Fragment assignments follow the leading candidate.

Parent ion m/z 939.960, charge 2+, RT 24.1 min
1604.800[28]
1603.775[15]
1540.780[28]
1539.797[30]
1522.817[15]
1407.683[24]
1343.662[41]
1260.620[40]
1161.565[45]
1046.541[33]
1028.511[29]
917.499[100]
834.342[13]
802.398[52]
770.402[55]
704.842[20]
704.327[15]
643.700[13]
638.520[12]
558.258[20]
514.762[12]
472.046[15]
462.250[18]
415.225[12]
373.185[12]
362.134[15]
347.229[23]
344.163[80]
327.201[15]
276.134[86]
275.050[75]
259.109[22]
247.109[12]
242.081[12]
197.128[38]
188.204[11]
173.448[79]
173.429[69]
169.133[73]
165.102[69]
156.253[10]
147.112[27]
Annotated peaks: 147.112 = y(1)+, 259.109 = b(2)-NH3+, 276.134 = b(2)+, 327.201 = int PTK, 344.163 = int PVM(ox), 347.229 = y(3)+, 373.185 = b(3)+, 462.250 = y(4)+, 514.762 = y(9)-H2O++, 558.258 = int PVM(ox)VD, 704.327 = y(12)++, 770.402 = y(14)-CH4SO++, 802.398 = y(14)++, 917.499 = y(8)+, 1028.511 = y(9)-H2O+, 1046.541 = y(9)+, 1161.565 = y(10)+, 1260.620 = y(11)+, 1343.662 = y(12)-CH4SO+, 1407.683 = y(12)+, 1539.797 = y(14)-CH4SO+, 1603.775 = y(14)+
Assignment: FQPVM(ox)VDEPTKEDSIK
Confidence: 0.99
Modified residues: oxidation on M5; Calculated mass: 1877.9081 Da; Intensity explained: 56%; Cleavages seen: 10 of 15; Protein match: Class III stress response-related ATPase, AAA+ superfamily (clpC, Q18CA9); Observed mass: 1877.905 Da

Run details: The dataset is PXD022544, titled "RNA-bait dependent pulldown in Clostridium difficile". Sample source (organism): Clostridioides difficile 630. Recorded for this sample: strain: 630; material: cell lysate; extract: RNA-bait pull-down eluate (streptavidin beads). Proteolytic enzyme: trypsin. Note that the data were acquired on Orbitrap Fusion with HCD fragmentation.